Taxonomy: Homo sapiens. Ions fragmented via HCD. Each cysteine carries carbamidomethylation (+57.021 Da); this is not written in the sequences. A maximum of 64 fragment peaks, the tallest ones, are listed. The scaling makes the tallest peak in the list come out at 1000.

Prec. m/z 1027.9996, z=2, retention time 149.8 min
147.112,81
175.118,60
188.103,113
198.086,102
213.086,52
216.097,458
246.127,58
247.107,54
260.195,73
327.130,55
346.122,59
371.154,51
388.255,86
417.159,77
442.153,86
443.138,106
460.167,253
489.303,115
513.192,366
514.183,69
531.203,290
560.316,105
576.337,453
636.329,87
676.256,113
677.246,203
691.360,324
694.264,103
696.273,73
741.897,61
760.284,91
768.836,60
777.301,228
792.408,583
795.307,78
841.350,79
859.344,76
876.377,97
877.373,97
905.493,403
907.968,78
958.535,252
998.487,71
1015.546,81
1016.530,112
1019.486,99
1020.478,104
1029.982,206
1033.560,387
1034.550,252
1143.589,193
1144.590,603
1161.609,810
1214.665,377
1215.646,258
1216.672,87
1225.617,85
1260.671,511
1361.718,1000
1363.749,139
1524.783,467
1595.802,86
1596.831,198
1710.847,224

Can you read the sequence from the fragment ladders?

With m/z 1027.9996 and charge 2+, the precursor has a neutral mass of 2053.985 Da.

y series from the C-terminal end, starting value H2O + H+ (19.018):
y1 147.112: +128.094 = K
y2 260.195: +113.083 = L/I
y3 388.255: +128.060 = Q
y4 489.303: +101.048 = T
y5 576.337: +87.034 = S
y6 691.360: +115.023 = D
y7 792.408: +101.048 = T
y8 905.493: +113.085 = L/I
y9 1033.560: +128.067 = Q
y10 1161.609: +128.049 = Q
y11 1260.671: +99.062 = V
y12 1361.718: +101.047 = T
y13 1524.783: +163.065 = Y
y14 1595.802: +71.019 = A
y15 1710.847: +115.045 = D
How far from the last y ion to MH+? 344.14 = an unresolved gap

The b series is read from the N-terminus and starts from a proton (1.007):
b2 216.097: +215.090 = possibly N + T, or Q + S
b4 460.167: +244.070 = possibly D + E, or M(+15.99) + P
b5 531.203: +71.036 = A
b6 694.264: +163.061 = Y
b7 795.307: +101.043 = T

Between the cleavages of b 216.097 and y 1710.847, by the precursor mass: 129.06 = E

Together the steps give {215.090}EDAYTVQQLTDSTQLK, with each open stretch written as its mass. Read L as L or I.

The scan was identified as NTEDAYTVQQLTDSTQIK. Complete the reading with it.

- NT: calculated 215.091, observed 215.090
Whole peptide: calculated 2053.980 Da, measured 2053.985.

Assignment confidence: 99%
Peak annotations: 1361.718 = y12, 1161.609 = y10, 1144.590 = y10-17, 792.408 = y7, 1260.671 = y11, 1524.783 = y13, 216.097 = b2, 576.337 = y5, 905.493 = y8, 1033.560 = y9, 513.192 = b5-18, 691.360 = y6, 531.203 = b5, 460.167 = b4, 777.301 = b7-18, 1710.847 = y15, 677.246 = b6-17, 1143.589 = y10-18, 489.303 = y4, 188.103 = a2, 676.256 = b6-18, 1016.530 = y9-17, 443.138 = b4-17, 694.264 = b6, 198.086 = b2-18, 1019.486 = p-17^2, 877.373 = b8-18 13C, 876.377 = b8-18, 388.255 = y3, 442.153 = b4-18, 1595.802 = y14, 147.112 = y1, 1015.546 = y9-18, 795.307 = b7, 417.159 = TEDA internal, 260.195 = y2, 514.183 = b5-17, 346.122 = TED internal, 327.130 = b3-18